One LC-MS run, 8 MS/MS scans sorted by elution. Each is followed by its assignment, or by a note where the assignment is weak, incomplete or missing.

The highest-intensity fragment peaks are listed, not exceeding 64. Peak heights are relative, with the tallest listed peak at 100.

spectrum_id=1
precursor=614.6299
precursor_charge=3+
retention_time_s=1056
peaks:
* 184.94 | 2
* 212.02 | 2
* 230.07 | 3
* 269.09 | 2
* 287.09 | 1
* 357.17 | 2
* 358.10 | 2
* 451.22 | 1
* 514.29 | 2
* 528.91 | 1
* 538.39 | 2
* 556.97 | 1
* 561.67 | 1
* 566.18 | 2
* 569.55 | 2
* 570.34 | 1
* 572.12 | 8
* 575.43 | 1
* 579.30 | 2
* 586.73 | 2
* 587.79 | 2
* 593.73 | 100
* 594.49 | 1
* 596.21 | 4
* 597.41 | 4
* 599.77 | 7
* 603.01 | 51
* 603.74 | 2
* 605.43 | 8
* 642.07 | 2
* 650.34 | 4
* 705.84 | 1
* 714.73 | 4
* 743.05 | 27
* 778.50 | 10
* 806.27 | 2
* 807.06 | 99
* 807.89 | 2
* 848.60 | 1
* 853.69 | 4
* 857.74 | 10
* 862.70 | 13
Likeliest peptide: (+57.02)-ATGAGQQDQAEVDPNKR - moderate
Ions assigned: y15²⁺ (807.06), y13²⁺ (743.05), y14²⁺ (778.50), y16²⁺ (857.74), y16³⁺ (572.12), y12²⁺ (714.73), y11²⁺ (650.34), b2 (230.07), y10²⁺ (586.73)

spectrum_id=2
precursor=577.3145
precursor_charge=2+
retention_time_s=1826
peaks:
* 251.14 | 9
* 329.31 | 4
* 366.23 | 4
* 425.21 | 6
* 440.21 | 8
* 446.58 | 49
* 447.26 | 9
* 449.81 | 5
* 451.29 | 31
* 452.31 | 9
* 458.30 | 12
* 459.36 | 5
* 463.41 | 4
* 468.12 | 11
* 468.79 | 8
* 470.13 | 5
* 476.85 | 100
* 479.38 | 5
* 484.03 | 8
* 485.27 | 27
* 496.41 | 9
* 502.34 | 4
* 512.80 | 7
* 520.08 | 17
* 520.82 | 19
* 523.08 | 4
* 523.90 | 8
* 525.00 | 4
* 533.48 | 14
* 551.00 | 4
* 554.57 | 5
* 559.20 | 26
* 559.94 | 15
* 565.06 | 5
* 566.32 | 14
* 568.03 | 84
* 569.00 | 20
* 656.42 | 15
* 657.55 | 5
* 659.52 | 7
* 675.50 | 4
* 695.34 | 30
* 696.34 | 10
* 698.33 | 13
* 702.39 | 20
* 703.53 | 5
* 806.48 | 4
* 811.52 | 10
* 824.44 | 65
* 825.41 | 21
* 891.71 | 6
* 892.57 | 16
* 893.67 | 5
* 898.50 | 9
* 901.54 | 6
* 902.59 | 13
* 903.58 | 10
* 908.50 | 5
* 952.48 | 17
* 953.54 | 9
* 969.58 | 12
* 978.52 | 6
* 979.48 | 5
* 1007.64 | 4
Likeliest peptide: LAASLEEH(+57.02)VK - moderate
Ions assigned: parent-H2O²⁺ (568.03), y8²⁺ (485.27), y9²⁺ (520.82), y8-NH3 (952.48), y5 (698.33), y8 (969.58), y6 (811.52), y7 (898.50), y8-NH3 isotope (953.54), y3 (440.21), b8 (908.50), y7²⁺ (449.81), b9 (1007.64)

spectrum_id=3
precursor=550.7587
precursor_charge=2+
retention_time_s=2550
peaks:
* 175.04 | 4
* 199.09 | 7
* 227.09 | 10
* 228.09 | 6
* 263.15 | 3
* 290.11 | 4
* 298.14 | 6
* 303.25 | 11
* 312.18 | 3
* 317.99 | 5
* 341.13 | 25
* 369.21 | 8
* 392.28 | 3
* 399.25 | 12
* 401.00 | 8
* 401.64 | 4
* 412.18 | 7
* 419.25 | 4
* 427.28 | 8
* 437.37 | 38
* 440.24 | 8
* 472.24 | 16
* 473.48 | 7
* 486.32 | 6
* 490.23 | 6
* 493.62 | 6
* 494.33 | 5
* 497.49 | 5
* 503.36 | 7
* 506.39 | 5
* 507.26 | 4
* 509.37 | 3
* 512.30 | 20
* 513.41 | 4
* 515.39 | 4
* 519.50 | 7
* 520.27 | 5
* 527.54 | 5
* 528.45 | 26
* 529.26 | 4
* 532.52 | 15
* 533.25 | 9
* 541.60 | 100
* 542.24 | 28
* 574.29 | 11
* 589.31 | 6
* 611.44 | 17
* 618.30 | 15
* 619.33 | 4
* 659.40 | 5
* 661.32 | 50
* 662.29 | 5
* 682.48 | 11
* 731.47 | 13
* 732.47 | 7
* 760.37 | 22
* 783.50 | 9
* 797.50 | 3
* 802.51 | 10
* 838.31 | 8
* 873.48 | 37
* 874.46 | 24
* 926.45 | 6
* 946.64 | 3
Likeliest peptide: (+26.02)-EANVSFHDR - high
Error: -1.7 ppm; Bonds covered: 7 of 8
Ions assigned: parent-H2O²⁺ (541.60), y5 (661.32), b3 (341.13), y7 (874.46), y6 (760.37), y4 (574.29), b2 (227.09), y3 (427.28), b4 (440.24), a2 (199.09), a4 (412.18), b8 (926.45), y5 isotope (662.29), y1 (175.04), y2 (290.11)

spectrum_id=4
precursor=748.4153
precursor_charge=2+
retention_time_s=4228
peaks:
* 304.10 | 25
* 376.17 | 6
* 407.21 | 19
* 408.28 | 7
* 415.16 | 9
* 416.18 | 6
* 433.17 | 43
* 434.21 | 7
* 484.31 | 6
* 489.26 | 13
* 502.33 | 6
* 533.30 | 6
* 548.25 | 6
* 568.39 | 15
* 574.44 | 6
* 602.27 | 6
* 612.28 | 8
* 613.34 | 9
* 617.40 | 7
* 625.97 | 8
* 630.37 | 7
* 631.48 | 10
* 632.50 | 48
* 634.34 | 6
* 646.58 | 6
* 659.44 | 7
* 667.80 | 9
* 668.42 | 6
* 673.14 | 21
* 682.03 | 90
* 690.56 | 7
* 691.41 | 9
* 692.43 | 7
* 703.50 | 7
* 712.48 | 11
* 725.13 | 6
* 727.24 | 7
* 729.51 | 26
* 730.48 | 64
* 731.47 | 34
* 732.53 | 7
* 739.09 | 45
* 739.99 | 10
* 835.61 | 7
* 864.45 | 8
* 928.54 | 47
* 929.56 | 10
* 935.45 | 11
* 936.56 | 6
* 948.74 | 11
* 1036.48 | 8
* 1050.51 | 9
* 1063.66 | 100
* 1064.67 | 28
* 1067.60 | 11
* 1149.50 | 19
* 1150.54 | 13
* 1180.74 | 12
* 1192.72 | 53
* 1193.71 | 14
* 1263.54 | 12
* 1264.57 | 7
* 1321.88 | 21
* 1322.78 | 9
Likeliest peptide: (+57.02)-IQLRPVAIDEER - low
Ions assigned: b9 (1063.66), b10 (1192.72), y8 (928.54), parent-H2O²⁺ (739.09), y3 (433.17), b9 isotope (1064.67), y2 (304.10), b11 (1321.88), y7-H2O²⁺ (407.21), b4 (568.39), b10 isotope (1193.71), y10-NH3 (1180.74), b8 (948.74), y9-NH3 (1067.60), y8 isotope (929.56), y3-H2O (415.16), b11 isotope (1322.78), y3 isotope (434.21), b7 (835.61), y4 (548.25)

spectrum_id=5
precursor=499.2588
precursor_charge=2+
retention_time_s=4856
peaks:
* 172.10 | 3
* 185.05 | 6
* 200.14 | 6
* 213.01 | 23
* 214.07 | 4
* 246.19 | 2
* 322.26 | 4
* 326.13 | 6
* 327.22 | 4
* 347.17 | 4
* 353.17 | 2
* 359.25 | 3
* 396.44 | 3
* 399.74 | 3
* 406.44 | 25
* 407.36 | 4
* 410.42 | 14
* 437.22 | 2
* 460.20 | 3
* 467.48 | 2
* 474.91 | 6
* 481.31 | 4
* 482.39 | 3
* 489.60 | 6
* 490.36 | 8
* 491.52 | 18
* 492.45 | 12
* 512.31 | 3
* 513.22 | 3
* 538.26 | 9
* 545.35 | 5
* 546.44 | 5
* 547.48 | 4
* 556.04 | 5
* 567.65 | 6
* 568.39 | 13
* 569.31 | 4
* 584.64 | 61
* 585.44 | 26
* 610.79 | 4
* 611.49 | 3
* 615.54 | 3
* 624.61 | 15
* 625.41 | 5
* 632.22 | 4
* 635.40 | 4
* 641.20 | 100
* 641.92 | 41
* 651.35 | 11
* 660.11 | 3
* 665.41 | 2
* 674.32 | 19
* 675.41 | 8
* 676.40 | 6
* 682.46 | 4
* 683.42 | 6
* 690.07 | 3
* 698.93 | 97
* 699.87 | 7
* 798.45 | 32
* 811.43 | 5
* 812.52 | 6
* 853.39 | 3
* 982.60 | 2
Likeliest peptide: (+57.02)-AAFITDFR - very low
Ions assigned: y6 (798.45), y5 (651.35), y4 (538.26), parent-H2O²⁺ (490.36), b2 (200.14), y2 (322.26), b3 (347.17), b4 (460.20), a2 (172.10), y3 (437.22)

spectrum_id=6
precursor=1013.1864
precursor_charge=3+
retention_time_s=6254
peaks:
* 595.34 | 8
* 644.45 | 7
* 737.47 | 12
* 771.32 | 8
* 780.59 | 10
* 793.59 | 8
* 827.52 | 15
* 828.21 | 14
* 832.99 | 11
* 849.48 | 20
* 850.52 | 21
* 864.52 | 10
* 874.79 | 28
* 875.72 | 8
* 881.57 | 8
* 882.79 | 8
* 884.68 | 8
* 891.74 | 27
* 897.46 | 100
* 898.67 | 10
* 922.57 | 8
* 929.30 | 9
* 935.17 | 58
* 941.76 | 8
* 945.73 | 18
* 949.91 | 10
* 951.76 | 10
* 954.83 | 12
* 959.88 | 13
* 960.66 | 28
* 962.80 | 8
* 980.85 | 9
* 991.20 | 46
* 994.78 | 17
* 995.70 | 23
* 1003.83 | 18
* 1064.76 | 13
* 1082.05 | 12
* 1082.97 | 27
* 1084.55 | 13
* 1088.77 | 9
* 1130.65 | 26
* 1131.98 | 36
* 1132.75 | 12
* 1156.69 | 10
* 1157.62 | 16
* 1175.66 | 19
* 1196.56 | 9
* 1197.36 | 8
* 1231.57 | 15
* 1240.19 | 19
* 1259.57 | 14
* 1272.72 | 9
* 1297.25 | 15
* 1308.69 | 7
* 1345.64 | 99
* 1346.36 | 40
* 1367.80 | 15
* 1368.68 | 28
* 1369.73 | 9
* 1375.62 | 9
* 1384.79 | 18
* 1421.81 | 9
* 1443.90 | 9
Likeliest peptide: YALPNSEVMIHQ(+0.98)PLGGAQGQATEIEIAAK - low / YALPN(+0.98)SEVMIHQPLGGAQGQATEIEIAAK - very low / YALPNSEVMIHQPLGGAQ(+0.98)GQATEIEIAAK - very low
Ions assigned for the first candidate: y26²⁺ (1345.64), y22²⁺ (1131.98), y8 or b8 (874.79), y19²⁺ (960.66), y21²⁺ or b21²⁺ (1082.97), y11 (1130.65), y24²⁺ (1240.19), y9 (945.73), b12 (1384.79), y25²⁺ (1297.25), y17²⁺ or y24³⁺ (827.52), b12-NH3 (1367.80), b18²⁺ (954.83), y15 (1443.90), b26²⁺ (1375.62), y6 (644.45)

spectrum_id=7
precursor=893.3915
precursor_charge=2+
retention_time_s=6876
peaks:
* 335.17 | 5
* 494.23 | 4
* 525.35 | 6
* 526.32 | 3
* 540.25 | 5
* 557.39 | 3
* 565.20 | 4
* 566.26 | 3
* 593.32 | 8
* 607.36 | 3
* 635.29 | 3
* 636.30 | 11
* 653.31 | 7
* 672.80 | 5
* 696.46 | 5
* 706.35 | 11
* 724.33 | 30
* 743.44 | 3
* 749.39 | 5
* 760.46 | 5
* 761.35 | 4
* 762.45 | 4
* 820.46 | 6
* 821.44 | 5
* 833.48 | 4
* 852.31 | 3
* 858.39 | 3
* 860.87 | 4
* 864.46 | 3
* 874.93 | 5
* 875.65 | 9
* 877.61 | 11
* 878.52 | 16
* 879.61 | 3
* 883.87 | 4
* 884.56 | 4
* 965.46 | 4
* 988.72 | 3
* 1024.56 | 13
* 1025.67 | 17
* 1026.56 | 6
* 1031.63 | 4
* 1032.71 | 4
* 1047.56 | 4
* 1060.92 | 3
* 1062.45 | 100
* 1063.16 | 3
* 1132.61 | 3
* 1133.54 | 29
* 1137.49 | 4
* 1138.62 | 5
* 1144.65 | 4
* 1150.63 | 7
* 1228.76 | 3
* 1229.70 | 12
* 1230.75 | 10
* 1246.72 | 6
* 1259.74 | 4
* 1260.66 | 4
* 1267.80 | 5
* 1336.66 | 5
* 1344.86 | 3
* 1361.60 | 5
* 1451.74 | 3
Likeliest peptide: GGYFDLAPTDLGEN(+0.98)C(+57.02)R - very high
Error: +0.5 ppm; Bonds covered: 10 of 15
Ions assigned: y9 (1062.45), b7 (724.33), y10 (1133.54), y5 (636.30), b7-H2O (706.35), b6 (653.31), b11 (1150.63), y11 (1246.72), b5 (540.25), y2 (335.17), y6 (749.39), b13 (1336.66), a7 (696.46), b8 (821.44), y12 (1361.60), y8 (965.46), parent-H2O²⁺ (884.56), y7 (864.46), b14 (1451.74), b6-H2O (635.29), b11-H2O (1132.61)

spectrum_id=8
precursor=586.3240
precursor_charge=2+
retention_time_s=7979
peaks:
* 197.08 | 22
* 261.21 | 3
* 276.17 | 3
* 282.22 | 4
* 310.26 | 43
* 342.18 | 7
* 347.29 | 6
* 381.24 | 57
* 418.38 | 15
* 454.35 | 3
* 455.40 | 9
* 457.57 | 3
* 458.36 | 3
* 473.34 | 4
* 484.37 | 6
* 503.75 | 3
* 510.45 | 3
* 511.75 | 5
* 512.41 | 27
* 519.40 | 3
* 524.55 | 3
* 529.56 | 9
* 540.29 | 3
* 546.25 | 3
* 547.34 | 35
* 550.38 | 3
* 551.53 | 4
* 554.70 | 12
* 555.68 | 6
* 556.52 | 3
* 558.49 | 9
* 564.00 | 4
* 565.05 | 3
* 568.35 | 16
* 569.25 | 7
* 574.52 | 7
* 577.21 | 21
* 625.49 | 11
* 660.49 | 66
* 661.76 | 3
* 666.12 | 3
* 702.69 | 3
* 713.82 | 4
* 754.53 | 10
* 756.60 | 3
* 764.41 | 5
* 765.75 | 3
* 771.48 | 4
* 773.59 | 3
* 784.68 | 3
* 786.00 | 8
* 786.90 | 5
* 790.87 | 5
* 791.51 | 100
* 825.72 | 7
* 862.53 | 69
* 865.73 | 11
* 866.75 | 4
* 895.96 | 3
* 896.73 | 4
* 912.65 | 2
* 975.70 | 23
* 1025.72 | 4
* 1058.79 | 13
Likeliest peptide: (+26.02)-IGLAMIEAAEK - high
Error: +1.4 ppm; Bonds covered: 9 of 10
Ions assigned: y7 (791.51), y8 (862.53), y6 (660.49), b4 (381.24), b3 (310.26), y5 (547.34), b5 (512.41), y9 (975.70), b2 (197.08), parent-H2O²⁺ (577.21), y4 (418.38), b6 (625.49), b7 (754.53), a5 (484.37), y3 (347.29), a3 (282.22), b9 (896.73), b10 (1025.72), y2 (276.17), y7-H2O (773.59)

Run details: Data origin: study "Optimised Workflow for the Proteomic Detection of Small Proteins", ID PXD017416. The sample was taken from Bacillus subtilis subsp. subtilis str. 168. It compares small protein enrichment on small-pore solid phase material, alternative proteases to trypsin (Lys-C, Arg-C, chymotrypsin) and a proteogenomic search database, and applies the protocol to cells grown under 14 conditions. Sample conditions: strain: 168 trp+; material: cells; extract: trypsin digest; method: LTQ Orbitrap Elite, CID. Peptides were produced with trypsin as the protease. The fragments were produced by CID. Low-resolution MS/MS; allow 0.5 m/z on fragment masses.